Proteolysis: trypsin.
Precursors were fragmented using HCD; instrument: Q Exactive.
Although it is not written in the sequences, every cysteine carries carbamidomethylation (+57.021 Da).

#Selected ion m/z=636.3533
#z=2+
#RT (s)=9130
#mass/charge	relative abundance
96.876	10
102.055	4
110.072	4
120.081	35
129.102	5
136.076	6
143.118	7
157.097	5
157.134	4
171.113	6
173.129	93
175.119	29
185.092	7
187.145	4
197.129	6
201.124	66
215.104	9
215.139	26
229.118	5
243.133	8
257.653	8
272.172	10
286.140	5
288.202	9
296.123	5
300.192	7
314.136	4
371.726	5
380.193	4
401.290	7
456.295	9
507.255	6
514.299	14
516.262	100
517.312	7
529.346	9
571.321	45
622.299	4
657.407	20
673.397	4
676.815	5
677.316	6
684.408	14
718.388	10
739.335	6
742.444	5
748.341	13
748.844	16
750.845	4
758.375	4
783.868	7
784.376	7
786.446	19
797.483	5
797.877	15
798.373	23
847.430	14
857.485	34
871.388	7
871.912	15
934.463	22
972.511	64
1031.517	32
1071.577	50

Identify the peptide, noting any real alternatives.
SIVDAEQQLLR
Confidence: near certain, 99%

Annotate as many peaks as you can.
* 173.129 = a2
* 201.124 = b2
* 972.511 = y8
* 1071.577 = y9
* 857.485 = y7
* 175.119 = y1
* 657.407 = y5
* 786.446 = y6
* 288.202 = y2
* 529.346 = y4
* 300.192 = b3
* 401.290 = y3
* 286.140 = int(VDA)
* 102.055 = imm E
Probably co-isolated: EIPSEFDALPR, 2+, precursor 637.33. Ions: b2 243.133, y2 272.172, y4 456.295, y5 571.321, y6 718.388, y7 847.430, y8 934.463, y9 1031.517